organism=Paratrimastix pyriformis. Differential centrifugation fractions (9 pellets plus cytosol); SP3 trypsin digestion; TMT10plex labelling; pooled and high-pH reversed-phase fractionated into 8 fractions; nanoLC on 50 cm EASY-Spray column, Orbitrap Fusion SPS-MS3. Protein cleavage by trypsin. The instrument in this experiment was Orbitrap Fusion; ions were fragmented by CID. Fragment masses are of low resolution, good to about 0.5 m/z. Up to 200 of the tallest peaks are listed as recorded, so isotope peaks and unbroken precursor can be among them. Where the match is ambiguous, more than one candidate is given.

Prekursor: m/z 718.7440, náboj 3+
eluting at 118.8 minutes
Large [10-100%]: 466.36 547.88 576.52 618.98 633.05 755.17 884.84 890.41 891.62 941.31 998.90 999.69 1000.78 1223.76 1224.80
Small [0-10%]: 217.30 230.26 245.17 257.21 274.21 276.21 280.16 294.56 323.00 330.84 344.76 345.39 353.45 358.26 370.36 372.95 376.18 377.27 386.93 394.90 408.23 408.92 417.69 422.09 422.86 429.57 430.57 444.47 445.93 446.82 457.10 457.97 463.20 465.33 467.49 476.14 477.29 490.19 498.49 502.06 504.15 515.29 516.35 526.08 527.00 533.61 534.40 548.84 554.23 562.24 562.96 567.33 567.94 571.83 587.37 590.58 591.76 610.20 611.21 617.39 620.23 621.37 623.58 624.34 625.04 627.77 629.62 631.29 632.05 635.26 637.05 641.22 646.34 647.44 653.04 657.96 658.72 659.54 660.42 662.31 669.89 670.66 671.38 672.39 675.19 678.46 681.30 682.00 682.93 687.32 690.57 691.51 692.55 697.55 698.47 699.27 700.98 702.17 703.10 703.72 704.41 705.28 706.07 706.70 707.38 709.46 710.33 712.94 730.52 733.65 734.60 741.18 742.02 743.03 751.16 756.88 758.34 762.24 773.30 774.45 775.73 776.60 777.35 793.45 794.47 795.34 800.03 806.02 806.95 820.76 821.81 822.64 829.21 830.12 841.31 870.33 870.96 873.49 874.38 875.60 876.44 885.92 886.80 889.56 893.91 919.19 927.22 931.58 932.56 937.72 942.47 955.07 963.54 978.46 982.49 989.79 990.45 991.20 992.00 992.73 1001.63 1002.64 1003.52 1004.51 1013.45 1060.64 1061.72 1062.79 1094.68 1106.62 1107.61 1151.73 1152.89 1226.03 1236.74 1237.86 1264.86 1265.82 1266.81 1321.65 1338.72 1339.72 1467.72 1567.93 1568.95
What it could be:
* (tmt)-K(tmt)TQDYGLPFMQLVR: secure
Mods: a TMT 6/10/11-plex tag on the N-terminus and a TMT 6/10/11-plex tag on K1
Formula: C93[13C]8H162N22[15N]2O25S
Theoretical neutral mass: 2153.2073 Da
Explained intensity: 52%
Precursor neutral mass: 2153.210 Da
Stretches of unproven order: V13-R14
Fragment annotation:
  466.36 b4++
  633.05 b7++
  576.52 b6++
  890.41 y7
  884.84 b11++
  755.17 b9++
  1223.76 y10
  547.88 b5++
  941.31 b12++
  820.76 b10++
  445.93 y7++
  646.34 y5
  408.92 b3++
  1060.64 y9
  712.94 parent-H2O+++
  1264.86 b7
  793.45 y6
  1265.82 b7 13C
  515.29 y4
  1151.73 b6
  794.47 y6 13C
  344.76 b2++
  587.37 b1
  931.58 b4
  1003.52 y8
  647.44 y5 13C
  1152.89 b6 13C
  516.35 y4 13C